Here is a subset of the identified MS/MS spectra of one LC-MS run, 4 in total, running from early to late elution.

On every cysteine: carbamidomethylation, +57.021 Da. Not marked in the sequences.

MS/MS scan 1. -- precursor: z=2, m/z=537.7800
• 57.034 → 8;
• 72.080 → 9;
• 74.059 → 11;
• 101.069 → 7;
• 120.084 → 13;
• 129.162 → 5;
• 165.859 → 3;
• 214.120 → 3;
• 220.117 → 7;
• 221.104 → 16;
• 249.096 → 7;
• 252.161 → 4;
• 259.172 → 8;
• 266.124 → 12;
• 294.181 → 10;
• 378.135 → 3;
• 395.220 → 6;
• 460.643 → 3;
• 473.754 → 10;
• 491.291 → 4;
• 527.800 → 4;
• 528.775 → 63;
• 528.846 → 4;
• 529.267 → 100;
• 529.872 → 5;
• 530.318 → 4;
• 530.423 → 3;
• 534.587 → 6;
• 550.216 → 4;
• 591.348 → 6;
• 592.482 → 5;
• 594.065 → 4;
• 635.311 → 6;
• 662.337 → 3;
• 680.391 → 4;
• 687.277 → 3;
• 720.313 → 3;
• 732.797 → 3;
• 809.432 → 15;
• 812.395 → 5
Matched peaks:
74.059 Imm-T
120.084 Imm-F
249.096 b2-17
266.124 b2
294.181 y2
378.135 b3-17
473.754 y8(2+)
491.291 y4-17
528.775 precursor-18(2+)
529.267 precursor-17(2+)
550.216 b5-17
591.348 y5-18
662.337 b6-18
680.391 y6
809.432 y7
Likeliest peptide: QHEATLTFK
Reliability: 95%
Alternative assignments: none close
Neutral mass: 1073.545 Da

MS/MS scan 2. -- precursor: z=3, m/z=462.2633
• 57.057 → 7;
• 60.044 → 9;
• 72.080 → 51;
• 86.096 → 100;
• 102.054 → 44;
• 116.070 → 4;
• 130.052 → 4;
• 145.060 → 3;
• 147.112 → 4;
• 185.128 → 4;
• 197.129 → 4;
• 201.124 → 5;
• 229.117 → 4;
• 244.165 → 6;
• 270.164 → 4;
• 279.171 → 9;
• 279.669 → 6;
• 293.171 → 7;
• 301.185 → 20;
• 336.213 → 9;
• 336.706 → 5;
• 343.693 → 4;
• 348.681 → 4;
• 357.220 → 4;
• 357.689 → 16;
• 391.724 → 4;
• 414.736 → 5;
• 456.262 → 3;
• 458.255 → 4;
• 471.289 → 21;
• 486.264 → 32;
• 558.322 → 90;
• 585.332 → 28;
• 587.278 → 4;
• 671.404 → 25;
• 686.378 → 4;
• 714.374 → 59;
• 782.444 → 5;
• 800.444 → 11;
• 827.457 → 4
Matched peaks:
60.044 Imm-S
72.080 Imm-V
86.096 Imm-L/I
102.054 Imm-E
145.060 int. SG
147.112 y1
201.124 int. IS
229.117 int. EV
244.165 y2
279.669 y6(2+)
293.171 b5(2+)
301.185 y3
348.681 b6-18(2+)
357.220 b3
357.689 b6(2+)
391.724 y8-18(2+)
456.262 precursor-18(3+)
471.289 y5
486.264 b4
558.322 y6
585.332 b5
671.404 y7
686.378 a6
714.374 b6
782.444 y8-18
800.444 y8
827.457 b7
Likeliest peptide: IRSEVEISGIGPK
Reliability: 99%
Alternative assignments: none close
Neutral mass: 1383.768 Da

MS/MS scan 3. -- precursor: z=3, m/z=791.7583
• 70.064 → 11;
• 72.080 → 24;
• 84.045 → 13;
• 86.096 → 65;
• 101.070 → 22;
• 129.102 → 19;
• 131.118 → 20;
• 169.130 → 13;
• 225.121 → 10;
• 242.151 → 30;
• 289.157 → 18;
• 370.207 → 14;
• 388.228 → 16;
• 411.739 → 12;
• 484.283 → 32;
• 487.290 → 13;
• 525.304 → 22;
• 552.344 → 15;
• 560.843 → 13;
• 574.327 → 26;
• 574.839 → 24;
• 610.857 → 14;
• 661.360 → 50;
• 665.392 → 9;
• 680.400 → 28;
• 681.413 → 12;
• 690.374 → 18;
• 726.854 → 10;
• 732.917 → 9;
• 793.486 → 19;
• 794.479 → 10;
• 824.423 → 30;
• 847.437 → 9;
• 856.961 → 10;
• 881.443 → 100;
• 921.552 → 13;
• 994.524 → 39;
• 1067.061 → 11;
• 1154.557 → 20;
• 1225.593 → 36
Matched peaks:
70.064 Imm-P
72.080 Imm-V
84.045 Imm-Q-17
86.096 Imm-L/I
101.070 Imm-Q
225.121 b2-17
242.151 b2
289.157 y2
370.207 int. LQQ
388.228 y3
484.283 b4
487.290 y4
525.304 b9(2+)
574.327 y5
574.839 b10(2+)
661.360 y6
665.392 int. PVLQQV
680.400 b6
690.374 b12(2+)
726.854 y13(2+)
793.486 b7
824.423 y7
847.437 y15(2+)
856.961 b15(2+)
881.443 y8
921.552 b8
994.524 y9
1154.557 y10
1225.593 y11
Likeliest peptide: IQKNPVLQQVACLGYSSVVNR
Reliability: 99%
Alternative assignments: none close
Neutral mass: 2372.253 Da

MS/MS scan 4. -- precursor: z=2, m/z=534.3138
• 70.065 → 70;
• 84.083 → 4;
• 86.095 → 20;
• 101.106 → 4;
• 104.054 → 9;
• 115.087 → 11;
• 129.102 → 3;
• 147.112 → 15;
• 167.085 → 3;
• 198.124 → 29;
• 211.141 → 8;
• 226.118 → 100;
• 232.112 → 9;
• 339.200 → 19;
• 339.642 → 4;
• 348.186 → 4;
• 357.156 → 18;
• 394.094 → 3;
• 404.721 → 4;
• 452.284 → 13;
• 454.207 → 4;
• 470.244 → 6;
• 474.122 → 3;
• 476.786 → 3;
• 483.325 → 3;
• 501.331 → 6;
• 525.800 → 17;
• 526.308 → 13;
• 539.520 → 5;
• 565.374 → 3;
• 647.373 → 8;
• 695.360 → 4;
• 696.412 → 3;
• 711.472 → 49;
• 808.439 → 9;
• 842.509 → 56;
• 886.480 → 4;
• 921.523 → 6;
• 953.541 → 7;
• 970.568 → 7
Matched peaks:
86.095 Imm-L/I
129.102 y1-18
147.112 y1
348.186 b6(2+)
404.721 b7(2+)
454.207 b4
525.800 precursor-17(2+)
695.360 b6
808.439 b7
921.523 b8
Likeliest peptide: TSHQQLILK
Reliability: 90%
Alternative assignments: none close
Neutral mass: 1066.613 Da

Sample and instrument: The proteins underwent trypsin digestion. MS2 fragmentation method: CID.